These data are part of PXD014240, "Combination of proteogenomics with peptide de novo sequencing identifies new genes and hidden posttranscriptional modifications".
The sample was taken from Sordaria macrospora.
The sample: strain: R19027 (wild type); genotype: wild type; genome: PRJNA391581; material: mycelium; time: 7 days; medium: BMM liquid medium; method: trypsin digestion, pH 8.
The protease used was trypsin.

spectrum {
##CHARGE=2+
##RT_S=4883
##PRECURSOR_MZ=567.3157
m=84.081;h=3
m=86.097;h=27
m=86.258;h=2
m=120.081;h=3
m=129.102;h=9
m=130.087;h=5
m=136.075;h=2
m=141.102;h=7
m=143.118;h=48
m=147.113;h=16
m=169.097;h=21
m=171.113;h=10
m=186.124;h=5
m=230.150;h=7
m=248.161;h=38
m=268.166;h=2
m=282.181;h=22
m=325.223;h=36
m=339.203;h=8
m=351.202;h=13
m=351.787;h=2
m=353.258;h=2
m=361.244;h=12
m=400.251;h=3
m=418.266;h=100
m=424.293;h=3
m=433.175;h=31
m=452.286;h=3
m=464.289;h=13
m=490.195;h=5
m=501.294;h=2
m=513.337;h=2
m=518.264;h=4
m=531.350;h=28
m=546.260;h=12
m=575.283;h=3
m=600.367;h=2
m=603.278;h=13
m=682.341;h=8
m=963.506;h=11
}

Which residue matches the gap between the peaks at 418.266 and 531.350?
A residue mass of 113.084, that of leucine or isoleucine (L/I), matches the observed gap of 113.084.

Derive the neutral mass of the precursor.
The neutral mass is 1132.617 Da, from (m/z − 1.00728) × 2.

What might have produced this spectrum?
GLPALC[Trioxidation]LGLTK
Assignment confidence: 0.90
Lower-ranked matches: -

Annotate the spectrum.
  84.081 imm. K-NH3
  86.097 imm. L/I
  129.102 y1-H2O
  130.087 y1-NH3
  141.102 int PA-CO
  143.118 a2
  147.113 y1
  169.097 int PA
  171.113 b2
  230.150 y2-H2O
  248.161 y2
  268.166 b3
  282.181 int LPA
  339.203 b4
  361.244 y3
  400.251 y4-H2O
  418.266 y4
  424.293 a5
  433.175 int PALC[Trioxidation]
  452.286 b5
  513.337 y5-H2O
  531.350 y5
  546.260 int PALC[Trioxidation]L
  575.283 a6
  603.278 b6
  682.341 y6
  963.506 y9

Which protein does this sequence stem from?
Protein transport protein SEC24 (SMACR_03493, A0A8S8ZGI0), residues 740 to 750.